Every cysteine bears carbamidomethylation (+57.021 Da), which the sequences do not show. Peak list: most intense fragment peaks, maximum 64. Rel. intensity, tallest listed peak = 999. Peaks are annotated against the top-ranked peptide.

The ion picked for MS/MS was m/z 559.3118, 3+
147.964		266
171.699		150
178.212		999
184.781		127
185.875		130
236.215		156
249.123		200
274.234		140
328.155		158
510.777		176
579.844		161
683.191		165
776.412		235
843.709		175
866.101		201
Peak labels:
776.41 y5
579.84 y9(2+)
249.12 a2
Proposed peptides:
1. FEQIVGILDK[+114.0429]MIR (low, 60%)

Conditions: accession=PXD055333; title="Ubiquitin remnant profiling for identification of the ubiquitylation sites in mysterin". Taxon: Homo sapiens. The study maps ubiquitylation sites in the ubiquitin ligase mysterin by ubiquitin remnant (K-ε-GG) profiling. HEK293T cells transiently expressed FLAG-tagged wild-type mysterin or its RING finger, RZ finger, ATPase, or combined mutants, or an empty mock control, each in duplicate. The sample: strain: HEK293T; material: cells; genotype: mysterin RZ finger mutant (H4509A) overexpression; extract: K-ε-GG ubiquitin remnant peptide enrichment. The enzyme used for digestion was trypsin. Run on Orbitrap Fusion Lumos, fragmented with HCD.